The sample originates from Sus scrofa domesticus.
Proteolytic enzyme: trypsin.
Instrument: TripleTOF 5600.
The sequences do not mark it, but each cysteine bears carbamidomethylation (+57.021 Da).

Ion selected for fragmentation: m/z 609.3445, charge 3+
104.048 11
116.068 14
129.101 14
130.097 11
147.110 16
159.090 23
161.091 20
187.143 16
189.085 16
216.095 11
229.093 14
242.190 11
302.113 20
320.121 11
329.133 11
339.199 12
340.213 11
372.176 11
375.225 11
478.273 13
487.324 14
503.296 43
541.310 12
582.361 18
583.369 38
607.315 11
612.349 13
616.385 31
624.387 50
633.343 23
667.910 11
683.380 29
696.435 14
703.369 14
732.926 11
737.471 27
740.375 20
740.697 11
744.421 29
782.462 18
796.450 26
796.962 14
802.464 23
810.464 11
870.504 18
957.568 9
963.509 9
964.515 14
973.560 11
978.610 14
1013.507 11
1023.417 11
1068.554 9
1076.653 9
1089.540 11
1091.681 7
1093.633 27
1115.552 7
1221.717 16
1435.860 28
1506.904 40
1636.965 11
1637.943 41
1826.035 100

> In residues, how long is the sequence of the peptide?
It contains 16 residues.

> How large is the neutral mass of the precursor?
1825.012 Da, which is the difference m/z − 1.00728 multiplied by 3.

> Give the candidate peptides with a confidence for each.
STMATLKDQLIHNLLK (99%)

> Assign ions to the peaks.
147.11: y1 +K, 187.14: y3²⁺ +LL, 487.32: y4 +N, 624.39: y5 +H, 737.47: y6 +I, 978.61: y8 +QL, 1093.63: y9 +D, 1221.72: y10 +K, 667.91: y11²⁺ +L, 1435.86: y12 +T, 1506.90: y13 +A, 1637.94: y14 +M, 189.09: b2 +ST, 1089.54: b10, 129.10: y1-H2O, 810.46: y14-H2O²⁺, 302.11: b3-H2O, 161.09: a2, 478.27: int LIHN

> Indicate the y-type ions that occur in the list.
y1, y3, y4, y5, y6, y8, y9, y10, y11, y12, y13 and y14.

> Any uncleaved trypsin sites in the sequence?
The count is 1, after K7.

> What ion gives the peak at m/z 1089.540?
m/z 1089.540 = b10; the first 10 residues (STMATLKDQL), charge 1+.